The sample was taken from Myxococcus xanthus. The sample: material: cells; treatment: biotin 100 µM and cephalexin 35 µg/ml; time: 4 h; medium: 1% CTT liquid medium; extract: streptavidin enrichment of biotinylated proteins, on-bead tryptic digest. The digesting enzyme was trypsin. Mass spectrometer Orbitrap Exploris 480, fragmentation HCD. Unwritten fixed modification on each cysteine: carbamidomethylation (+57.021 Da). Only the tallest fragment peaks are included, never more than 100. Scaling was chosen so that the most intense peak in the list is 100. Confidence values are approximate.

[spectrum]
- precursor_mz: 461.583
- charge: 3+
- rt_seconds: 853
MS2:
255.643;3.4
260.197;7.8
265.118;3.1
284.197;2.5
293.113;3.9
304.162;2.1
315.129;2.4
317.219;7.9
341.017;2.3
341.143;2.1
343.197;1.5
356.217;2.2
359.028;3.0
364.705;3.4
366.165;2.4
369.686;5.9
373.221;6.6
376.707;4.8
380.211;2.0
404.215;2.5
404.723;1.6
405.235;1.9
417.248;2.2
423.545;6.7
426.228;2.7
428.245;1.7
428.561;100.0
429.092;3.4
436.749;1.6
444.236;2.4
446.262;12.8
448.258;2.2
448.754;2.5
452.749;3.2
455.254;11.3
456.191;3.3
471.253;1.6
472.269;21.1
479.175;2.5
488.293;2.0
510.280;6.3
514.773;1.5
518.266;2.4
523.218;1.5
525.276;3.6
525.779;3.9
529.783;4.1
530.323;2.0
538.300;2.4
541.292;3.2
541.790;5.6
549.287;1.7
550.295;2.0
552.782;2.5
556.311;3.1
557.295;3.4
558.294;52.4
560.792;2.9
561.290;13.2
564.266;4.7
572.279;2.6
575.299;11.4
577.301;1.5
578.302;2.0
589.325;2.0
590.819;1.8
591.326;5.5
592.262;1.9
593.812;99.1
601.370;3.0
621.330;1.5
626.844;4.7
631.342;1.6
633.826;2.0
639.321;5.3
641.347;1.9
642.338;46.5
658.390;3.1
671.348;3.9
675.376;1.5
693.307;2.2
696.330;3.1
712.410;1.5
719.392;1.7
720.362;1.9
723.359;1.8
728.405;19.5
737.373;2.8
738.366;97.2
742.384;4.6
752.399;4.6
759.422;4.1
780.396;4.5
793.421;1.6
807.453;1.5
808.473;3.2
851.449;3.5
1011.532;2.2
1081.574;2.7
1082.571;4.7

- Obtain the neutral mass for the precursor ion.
  1381.727 Da = 3 × (m/z − 1.00728).

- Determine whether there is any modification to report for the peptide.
  The answer is no.

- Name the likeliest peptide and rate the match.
  VPAGDALAVERER (firm, 99%)

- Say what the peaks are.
  - 284.197: internal LAV
- 304.162: y2
- 315.129: internal AGDA
- 341.143: internal PAGD
- 380.211: y6++
- 428.561: y12+++
- 436.749: y7++
- 472.269: y8++
- 529.783: y9++
- 549.287: y10-H2O++
- 558.294: y10++
- 572.279: y4-NH3
- 593.812: y11++
- 633.826: y12-NH3++
- 642.338: y12++
- 671.348: y5-NH3
- 742.384: y6-NH3
Probable co-eluting peptide: AIYEEGLK, 2+, precursor 461.75. Ions: y2 260.197, y3 317.219, y4 446.262, y5 575.299, y6 738.366, y7 851.449